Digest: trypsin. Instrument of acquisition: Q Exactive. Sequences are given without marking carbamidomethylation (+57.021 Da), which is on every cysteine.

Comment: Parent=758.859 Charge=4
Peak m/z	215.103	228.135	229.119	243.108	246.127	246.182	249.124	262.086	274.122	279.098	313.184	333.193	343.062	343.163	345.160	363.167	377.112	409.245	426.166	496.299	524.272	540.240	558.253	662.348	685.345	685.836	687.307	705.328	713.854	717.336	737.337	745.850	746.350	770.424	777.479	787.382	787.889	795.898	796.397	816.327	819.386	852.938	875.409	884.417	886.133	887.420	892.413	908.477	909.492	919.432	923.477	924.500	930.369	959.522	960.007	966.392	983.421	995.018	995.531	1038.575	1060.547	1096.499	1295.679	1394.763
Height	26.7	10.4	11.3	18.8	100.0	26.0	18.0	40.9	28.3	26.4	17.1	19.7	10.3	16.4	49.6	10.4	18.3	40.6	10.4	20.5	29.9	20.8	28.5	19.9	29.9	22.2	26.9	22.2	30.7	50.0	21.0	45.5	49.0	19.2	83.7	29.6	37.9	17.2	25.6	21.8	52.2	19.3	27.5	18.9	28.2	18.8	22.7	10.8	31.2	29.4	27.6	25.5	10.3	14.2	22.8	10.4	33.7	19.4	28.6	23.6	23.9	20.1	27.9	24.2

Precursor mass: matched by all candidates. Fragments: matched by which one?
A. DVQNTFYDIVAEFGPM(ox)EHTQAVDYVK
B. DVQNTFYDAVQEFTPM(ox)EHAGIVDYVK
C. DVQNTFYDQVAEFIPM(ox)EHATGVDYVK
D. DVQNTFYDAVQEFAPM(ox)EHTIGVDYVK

Chosen: A (DVQNTFYDIVAEFGPM(ox)EHTQAVDYVK).

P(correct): 0.99
Matched peaks: 246.18 is y2+, 409.25 is y3+, 524.27 is y4+, 923.48 is y8+, 1060.55 is y9+, 717.34 is y12++, 745.85 is y13++, 819.39 is y14++, 919.43 is y16++, 215.10 is b2+, 343.16 is b3+, 558.25 is b5+, 705.33 is b6+, 983.42 is b8+, 1096.50 is b9+, 685.35 is y12-CH4SO++, 713.85 is y13-CH4SO++, 737.34 is y13-NH3++, 540.24 is b5-H2O+, 687.31 is b6-H2O+, 966.39 is b8-NH3+, 345.16 is int(NTF-H2O), 363.17 is int(NTF), 426.17 is int(FYD), 746.35 is y13++ M+1